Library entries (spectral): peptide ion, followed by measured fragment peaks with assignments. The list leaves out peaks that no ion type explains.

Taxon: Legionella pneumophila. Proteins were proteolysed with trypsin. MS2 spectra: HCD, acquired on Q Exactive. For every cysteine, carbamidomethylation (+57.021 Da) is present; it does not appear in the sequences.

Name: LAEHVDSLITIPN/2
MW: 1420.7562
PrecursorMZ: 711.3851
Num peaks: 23
110.072 2 imm(H)
133.061 5 y1
173.129 1 int(SL-CO)
185.128 1 b2
187.144 2 int(IT-CO)
197.128 1 int(IT-H2O)
201.087 1 int(AE)
201.123 2 int(SL)
213.087 8 y2-NH3
215.139 5 int(IT)
230.114 100 y2
267.109 1 int(EH)
326.171 1 y3-NH3
366.177 2 int(EHV)
550.299 4 b5
752.357 3 b7
837.446 1 a8
847.430 5 b8-H2O
865.442 9 b8
978.526 5 b9
1061.562 15 b10-H2O
1079.570 2 b10
1174.648 8 b11-H2O
ID confidence: very high, 99%

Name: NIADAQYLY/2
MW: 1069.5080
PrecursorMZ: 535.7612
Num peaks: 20
101.071 7 imm(Q)
136.076 100 imm(Y)
182.081 60 y1
185.129 6 int(IA)
200.103 11 int(AQ)
200.139 60 a2
228.134 24 b2
258.109 4 int(ADA)
277.154 6 y2-H2O
292.129 5 int(QY)
295.165 11 y2
299.171 7 b3
315.130 6 int(DAQ)
386.167 8 int(ADAQ)
414.198 9 b4
485.236 9 b5
596.268 6 b6-NH3
613.294 14 b6
759.331 6 b7-NH3
776.358 12 b7
ID confidence: very high, 99%

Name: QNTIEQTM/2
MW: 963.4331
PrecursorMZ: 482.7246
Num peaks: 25
101.071 29 a1
102.055 9 imm(E)
104.053 31 imm(M)
150.058 100 y1
187.144 7 int(TI-CO)
212.103 5 int(QT-H2O)
215.139 8 int(TI)
225.098 7 b2-H2O
226.082 13 b2-NH3
230.114 6 int(QT)
233.096 8 y2-H2O
240.098 10 int(EQ-H2O)
243.109 16 b2
251.106 46 y2
258.108 6 int(EQ)
326.146 19 b3-H2O
327.130 16 b3-NH3
344.156 14 b3
361.153 9 y3-H2O
439.230 12 b4-H2O
440.214 9 b4-NH3
457.241 11 b4
568.273 19 b5-H2O
586.284 12 b5
696.332 8 b6-H2O
ID confidence: very high, 99%

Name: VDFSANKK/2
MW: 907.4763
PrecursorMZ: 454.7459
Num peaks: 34
120.081 82 imm(F)
129.102 37 y1-H2O
130.087 13 y1-NH3
147.113 17 y1
159.077 2 int(SA)
187.108 61 a2
207.113 5 int(FS-CO)
215.103 67 b2
235.108 21 int(FS)
243.145 17 int(NK)
263.103 5 int(DF)
273.119 5 int(SAN)
275.208 12 y2
314.182 4 int(ANK)
332.124 2 int(DFS-H2O)
338.692 2 y6-H2O++
347.698 29 y6++
350.135 4 int(DFS)
362.171 5 b3
372.224 4 y3-NH3
389.251 11 y3
401.214 4 int(SANK)
405.211 18 y7++
420.188 4 int(FSAN)
445.741 2 precursor-H2O++
460.288 22 y4
520.236 4 b5
547.320 69 y5
676.379 8 y6-H2O
677.363 5 y6-NH3
694.389 100 y6
791.406 9 y7-H2O
792.391 6 y7-NH3
809.416 90 y7
ID confidence: very high, 99%

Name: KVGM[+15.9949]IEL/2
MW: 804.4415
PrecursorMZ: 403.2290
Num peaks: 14
102.055 70 imm(E)
132.102 100 y1
243.134 60 y2-H2O
304.133 9 int(VGM[+15.9949])
318.148 18 int(GM[+15.9949]I)
368.229 40 b4-CH4SO
432.228 50 b4
447.191 12 int(GM[+15.9949]IE)
481.313 25 b5-CH4SO
517.317 38 a5
545.312 70 b5
610.357 18 b6-CH4SO
646.360 10 a6
674.355 31 b6
ID confidence: high, 90%